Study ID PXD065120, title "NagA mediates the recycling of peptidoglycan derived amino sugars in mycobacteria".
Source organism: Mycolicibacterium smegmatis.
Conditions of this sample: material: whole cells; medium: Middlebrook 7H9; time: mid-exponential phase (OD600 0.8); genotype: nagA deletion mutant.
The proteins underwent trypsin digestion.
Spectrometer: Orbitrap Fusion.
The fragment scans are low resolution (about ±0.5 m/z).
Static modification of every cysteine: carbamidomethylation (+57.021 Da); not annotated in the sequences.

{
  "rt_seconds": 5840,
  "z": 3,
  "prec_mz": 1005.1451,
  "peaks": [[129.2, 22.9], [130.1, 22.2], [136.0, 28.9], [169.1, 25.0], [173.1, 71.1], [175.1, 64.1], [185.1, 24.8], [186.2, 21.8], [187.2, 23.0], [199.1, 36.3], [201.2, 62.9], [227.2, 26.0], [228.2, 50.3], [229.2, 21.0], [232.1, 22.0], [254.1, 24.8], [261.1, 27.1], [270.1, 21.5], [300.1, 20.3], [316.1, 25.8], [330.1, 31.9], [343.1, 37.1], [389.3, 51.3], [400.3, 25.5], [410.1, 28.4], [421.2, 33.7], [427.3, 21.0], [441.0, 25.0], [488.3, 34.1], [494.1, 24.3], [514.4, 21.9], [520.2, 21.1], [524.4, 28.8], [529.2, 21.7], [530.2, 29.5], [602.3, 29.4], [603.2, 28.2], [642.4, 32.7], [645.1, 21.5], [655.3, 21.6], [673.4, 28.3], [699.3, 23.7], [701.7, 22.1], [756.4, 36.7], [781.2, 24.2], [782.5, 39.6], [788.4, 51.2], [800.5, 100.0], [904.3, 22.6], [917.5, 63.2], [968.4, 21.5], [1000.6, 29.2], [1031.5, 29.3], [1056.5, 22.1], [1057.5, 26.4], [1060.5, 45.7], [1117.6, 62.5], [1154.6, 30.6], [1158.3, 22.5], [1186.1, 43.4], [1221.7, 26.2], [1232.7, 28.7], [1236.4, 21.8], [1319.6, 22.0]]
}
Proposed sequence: RQDEIGTPYCVTVDFDSLEDNAVTIR (confident)
PTMs: only the fixed ones | Formula: C128H201N35O47S | Precursor error: -0.0 ppm | Protein: Glycine--tRNA ligase (glyS, A0R0R9) | Position in protein: 410-435 | Protein's organism: Mycolicibacterium smegmatis | Precursor neutral mass: 3012.413 Da | Order not fixed by the main ion series: R1-D3, P8-Y9, C10-V11, T12-F15, S17-L18, N21-A22, T24-I25
Marked peaks:
m/z 129.2: a(1)
m/z 136.0: imm Y
m/z 175.1: y(1)
m/z 270.1: y(2)-H2O
m/z 389.3: y(3)
m/z 400.3: b(3)
m/z 488.3: y(4)
m/z 529.2: b(4)
m/z 642.4: b(5)
m/z 655.3: y(6)-H2O
m/z 673.4: y(6)
m/z 699.3: b(6)
m/z 788.4: y(7)
m/z 800.5: b(7)
m/z 917.5: y(8)
m/z 968.4: y(17)-H2O^2+
m/z 1060.5: b(9)
m/z 1117.6: y(10)
m/z 1158.3: y(20)^2+
m/z 1232.7: y(11)
m/z 1319.6: b(11)